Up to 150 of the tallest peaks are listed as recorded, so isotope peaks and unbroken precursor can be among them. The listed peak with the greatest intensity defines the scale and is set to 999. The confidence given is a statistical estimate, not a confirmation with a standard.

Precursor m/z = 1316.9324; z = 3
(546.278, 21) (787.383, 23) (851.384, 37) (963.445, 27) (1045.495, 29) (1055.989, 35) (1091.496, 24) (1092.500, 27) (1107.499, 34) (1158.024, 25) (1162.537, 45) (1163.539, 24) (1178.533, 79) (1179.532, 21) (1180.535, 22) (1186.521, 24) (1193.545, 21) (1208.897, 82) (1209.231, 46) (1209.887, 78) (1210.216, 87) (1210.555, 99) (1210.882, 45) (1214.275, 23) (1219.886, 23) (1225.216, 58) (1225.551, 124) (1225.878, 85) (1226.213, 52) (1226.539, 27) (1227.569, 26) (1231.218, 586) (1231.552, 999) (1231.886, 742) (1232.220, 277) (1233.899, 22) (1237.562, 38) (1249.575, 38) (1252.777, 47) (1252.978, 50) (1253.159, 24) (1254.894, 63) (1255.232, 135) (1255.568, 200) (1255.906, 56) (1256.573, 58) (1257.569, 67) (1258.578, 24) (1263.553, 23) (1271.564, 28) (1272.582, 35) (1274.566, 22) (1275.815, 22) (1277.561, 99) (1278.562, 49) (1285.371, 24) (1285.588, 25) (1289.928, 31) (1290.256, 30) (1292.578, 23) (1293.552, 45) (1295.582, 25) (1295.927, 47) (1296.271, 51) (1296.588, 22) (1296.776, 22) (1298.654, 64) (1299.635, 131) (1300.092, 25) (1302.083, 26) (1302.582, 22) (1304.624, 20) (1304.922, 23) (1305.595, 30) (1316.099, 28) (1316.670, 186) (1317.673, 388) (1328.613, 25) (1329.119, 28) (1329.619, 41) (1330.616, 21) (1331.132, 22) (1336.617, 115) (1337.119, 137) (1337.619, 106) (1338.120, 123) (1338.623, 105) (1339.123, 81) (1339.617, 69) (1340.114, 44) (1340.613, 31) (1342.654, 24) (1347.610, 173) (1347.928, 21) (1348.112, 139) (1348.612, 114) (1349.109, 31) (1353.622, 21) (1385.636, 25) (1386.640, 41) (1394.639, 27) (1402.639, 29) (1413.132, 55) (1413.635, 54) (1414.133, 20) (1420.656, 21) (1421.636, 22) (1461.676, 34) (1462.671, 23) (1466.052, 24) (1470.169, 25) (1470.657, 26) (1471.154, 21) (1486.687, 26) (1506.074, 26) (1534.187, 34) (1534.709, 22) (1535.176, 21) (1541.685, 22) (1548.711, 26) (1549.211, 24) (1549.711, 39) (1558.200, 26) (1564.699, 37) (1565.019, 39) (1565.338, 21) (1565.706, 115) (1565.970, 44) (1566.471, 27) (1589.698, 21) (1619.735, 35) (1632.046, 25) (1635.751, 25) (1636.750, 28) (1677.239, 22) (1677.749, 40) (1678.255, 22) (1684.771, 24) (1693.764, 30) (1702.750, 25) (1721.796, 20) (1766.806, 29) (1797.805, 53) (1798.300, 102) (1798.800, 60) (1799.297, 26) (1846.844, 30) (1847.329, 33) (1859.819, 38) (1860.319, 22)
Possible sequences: no confident match

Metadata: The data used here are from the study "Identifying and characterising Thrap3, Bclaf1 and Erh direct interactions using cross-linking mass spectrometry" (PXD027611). Source species: Mus musculus. Conditions of this sample: strain: mouse embryonic stem cells; material: nuclear extract; treatment: DSSO cross-linking; extract: anti-ARID1A immunoprecipitation, high-pH reversed-phase fractionated. Enzymatic digestion was performed using trypsin. Data were collected with CID fragmentation on Orbitrap Fusion Lumos.